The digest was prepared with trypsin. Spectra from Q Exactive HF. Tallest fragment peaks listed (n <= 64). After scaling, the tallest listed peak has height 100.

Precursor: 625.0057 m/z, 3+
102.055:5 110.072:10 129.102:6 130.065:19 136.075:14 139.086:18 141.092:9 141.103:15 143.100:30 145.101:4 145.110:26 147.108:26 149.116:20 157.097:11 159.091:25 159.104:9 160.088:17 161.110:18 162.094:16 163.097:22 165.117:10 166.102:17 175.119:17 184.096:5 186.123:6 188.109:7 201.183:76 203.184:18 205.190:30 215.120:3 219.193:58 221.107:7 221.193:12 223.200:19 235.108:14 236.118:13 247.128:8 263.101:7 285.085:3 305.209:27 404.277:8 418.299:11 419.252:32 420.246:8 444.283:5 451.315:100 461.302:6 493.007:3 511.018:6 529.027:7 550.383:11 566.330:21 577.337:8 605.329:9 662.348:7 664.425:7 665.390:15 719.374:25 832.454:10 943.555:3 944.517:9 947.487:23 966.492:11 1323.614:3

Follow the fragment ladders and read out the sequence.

The precursor appears at m/z 625.0057 with charge 3+; its neutral mass is 1871.995 Da.

y series, read from the C-terminus, starting from water plus a proton (19.018):
y1 451.315: +432.297 = K(+304.21)
y2 550.383: +99.068 = V
y3 664.425: +114.042 = N
Delta mass, final y ion to intact peptide (MH+): 1208.58 = a gap, left open

b series, N-terminal end first, starting from the mass of a proton (1.007):
b1 419.252: +418.245 = N with the terminal +304.21
b2 605.329: +186.077 = W
b3 662.348: +57.019 = G
b4 719.374: +57.026 = G
b5 832.454: +113.080 = L/I
b6 947.487: +115.033 = D
b(n) 1323.614: +376.127 = a gap, left open
The whole peptide (MH+ - H2O) lies 531.38 above the last b ion, matching possibly K(+304.21) + V

The complement of y 664.425 lies 262.10 from b 947.487: possibly D + F, or M + M

Putting the steps together: [+304.2054]-NWGGLD(262.10 Da)NVK[+304.2054]. This is not a full sequence. Mass does not tell L from I, so L stands for either.

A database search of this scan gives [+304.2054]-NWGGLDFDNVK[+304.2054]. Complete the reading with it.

- FD: calculated 262.095, observed 262.10
Calculated mass 1871.999 Da; observed 1871.995 Da.

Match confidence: 99%
Ions assigned: {"159.091": "immonium W", "305.209": "cleaved tag", "419.252": "b1", "451.315": "y1", "550.383": "y2", "577.337": "a2", "605.329": "b2", "662.348": "b3", "664.425": "y3", "719.374": "b4", "832.454": "b5", "947.487": "b6", "1323.614": "b9"}